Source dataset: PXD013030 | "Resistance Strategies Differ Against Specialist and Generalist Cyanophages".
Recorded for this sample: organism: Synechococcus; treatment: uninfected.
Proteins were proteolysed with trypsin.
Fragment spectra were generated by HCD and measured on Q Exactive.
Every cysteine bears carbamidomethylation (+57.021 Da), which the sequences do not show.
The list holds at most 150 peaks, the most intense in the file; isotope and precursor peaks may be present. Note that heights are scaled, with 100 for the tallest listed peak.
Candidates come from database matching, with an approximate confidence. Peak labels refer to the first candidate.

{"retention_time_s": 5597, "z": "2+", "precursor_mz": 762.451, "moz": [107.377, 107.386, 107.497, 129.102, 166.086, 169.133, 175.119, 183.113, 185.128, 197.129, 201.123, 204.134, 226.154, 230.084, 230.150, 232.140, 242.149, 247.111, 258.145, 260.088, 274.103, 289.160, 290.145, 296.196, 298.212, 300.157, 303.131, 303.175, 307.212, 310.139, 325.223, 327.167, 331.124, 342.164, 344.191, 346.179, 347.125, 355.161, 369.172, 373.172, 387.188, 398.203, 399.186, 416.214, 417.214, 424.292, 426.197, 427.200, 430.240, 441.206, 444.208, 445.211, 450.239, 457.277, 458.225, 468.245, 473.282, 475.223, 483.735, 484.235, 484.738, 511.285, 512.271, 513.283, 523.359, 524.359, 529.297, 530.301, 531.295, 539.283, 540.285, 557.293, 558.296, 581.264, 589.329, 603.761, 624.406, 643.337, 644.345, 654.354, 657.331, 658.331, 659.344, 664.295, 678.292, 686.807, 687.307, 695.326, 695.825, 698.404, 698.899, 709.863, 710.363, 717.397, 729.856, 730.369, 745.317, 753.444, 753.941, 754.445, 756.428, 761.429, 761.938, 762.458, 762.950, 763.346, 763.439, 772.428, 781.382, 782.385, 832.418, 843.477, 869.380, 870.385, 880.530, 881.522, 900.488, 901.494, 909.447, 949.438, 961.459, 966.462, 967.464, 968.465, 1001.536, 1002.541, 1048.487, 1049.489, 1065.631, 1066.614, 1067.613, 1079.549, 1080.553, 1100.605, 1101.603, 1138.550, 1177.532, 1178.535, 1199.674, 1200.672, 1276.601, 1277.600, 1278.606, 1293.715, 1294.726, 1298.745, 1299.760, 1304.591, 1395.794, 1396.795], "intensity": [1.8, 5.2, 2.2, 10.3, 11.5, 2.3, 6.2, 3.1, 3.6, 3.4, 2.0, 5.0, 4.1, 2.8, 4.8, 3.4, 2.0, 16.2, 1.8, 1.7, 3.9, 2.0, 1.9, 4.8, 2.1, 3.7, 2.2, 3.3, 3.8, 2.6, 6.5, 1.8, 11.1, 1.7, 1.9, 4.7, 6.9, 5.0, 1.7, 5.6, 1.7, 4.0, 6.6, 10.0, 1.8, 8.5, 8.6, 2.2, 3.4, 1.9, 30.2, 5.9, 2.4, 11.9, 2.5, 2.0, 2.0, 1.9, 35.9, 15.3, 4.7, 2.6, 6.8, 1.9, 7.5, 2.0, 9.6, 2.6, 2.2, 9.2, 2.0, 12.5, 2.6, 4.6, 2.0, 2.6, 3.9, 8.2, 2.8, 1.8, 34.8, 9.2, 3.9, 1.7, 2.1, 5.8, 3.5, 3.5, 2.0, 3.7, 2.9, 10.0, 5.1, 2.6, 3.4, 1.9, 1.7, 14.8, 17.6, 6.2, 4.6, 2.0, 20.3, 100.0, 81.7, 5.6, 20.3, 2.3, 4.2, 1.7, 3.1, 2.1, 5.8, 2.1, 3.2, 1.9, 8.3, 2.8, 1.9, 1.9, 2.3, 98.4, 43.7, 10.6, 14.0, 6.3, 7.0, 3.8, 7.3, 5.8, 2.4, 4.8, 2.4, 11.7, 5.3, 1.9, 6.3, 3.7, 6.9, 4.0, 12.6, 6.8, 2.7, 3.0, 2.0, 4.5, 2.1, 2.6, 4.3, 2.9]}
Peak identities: 753.941 precursor-NH3(2+), 753.444 precursor-H2O(2+), 1001.536 y10, 1100.605 y11, 424.292 b4, 900.488 y9, 523.359 b5, 1199.674 y12, 325.223 b3, 1002.541 y10+i, 175.119 y1, 754.445 precursor-NH3(2+)+i, 1101.603 y11+i, 296.196 internal-PVV, 1298.745 y13, 1395.794 y14, 226.154 b2, 1200.672 y12+i, 659.344 y6, 624.406 b6, 307.212 b3-H2O, 698.404 y14(2+), 300.157 internal-TPT, 232.140 y2, 430.240 y4, 1396.795 y14+i, 698.899 y14(2+)+i, 901.494 y9+i, 772.428 y7, 298.212 internal-VVV, 524.359 b5+i, 242.149 internal-GAL, 327.167 internal-QTP, 258.145 internal-VTG
First choice: KPVVVTGALQTPTGR
Chance of being right: 99%
Modified residues: none
Elemental formula: C67H118N20O20
Calculated monoisotopic mass: 1522.8831 Da
Share of listed intensity explained: 17%
Cleavages seen: 11 of 14
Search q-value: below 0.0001
Probably mixed in: TKNNPVLIGEPGVGK, 2+, precursor 761.93. Ions: 204.134 y2, 230.150 b2, 344.191 b3, 457.277 y5, 643.337 y7, 654.354 b6, 756.428 y8, 1065.631 y11, 1293.715 y13